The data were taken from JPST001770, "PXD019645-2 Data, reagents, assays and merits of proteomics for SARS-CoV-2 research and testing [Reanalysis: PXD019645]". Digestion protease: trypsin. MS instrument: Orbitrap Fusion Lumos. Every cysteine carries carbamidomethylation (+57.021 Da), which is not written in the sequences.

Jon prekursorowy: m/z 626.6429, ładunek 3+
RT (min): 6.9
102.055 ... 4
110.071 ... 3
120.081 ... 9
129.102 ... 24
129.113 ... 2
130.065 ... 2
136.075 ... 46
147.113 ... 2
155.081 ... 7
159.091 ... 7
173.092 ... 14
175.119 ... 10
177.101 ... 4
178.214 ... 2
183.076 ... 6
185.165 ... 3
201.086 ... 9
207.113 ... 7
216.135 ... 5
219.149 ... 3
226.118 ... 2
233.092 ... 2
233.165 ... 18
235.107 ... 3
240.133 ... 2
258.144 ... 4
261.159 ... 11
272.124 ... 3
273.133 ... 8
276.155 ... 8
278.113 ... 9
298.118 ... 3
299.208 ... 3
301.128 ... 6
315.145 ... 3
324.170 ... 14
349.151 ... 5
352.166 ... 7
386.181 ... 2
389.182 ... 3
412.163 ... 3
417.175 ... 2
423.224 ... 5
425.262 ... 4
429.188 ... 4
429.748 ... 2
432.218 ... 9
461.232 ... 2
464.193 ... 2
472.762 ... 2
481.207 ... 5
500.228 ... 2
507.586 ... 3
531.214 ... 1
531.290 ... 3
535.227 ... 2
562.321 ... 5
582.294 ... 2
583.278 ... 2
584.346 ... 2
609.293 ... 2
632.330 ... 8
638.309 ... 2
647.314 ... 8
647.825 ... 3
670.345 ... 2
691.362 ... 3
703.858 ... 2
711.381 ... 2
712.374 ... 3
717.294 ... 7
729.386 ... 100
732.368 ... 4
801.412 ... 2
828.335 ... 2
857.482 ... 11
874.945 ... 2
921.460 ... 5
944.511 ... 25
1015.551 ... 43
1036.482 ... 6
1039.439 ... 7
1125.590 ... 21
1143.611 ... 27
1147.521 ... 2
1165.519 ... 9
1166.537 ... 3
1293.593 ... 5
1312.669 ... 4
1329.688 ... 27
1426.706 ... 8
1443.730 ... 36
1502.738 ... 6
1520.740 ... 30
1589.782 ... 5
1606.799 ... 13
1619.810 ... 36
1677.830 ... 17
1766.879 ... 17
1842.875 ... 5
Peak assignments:
| m/z | ion |
|---|---|
| 729.386 | y6 |
| 136.075 | Imm-Y |
| 1015.551 | y9 |
| 1443.730 | y12 |
| 1143.611 | y10 |
| 1329.688 | y11 |
| 944.511 | y8 |
| 1125.590 | y10-H2O |
| 1677.830 | y14 |
| 173.092 | a2 |
| 1606.799 | y13 |
| 857.482 | y7 |
| 175.119 | y1 |
| 201.086 | b2 |
| 278.113 | internal YN |
| 432.218 | y3 |
| 1426.706 | y12-NH3 |
| 632.330 | y5 |
| 273.133 | internal NW-CO |
| 159.091 | Imm-W |
| 207.113 | internal AY-CO |
| 717.294 | b6-H2O |
| 183.076 | b2-H2O |
| 301.128 | internal NW |
| 216.135 | internal SK |
| 349.151 | internal AYN |
| 429.188 | internal NWQ |
| 1312.669 | y11-NH3 |
| 102.055 | a1 |
| 315.145 | internal WQ |
| 272.124 | b3 |
| 235.107 | internal AY |
| 531.290 | y4 |
| 417.175 | b4-H2O |
| 464.193 | internal YNW |
| 874.945 | y15²⁺ |
| 129.113 | Imm-R |
| 472.762 | y8²⁺ |
| 386.181 | internal WQA |
| 535.227 | internal AYNW |
| 711.381 | y6-H2O |
| 531.214 | b5-H2O |
Likeliest peptide: EAAYNWQASKPTVQER
How sure: 0.99
Mods: none
Elemental formula: C82H124N24O27
Monoisotopic mass: 1876.9068 Da
Error: +0.1 ppm
Backbone bonds with an ion: 14 of 15
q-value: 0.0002
Measured neutral mass: 1876.907 Da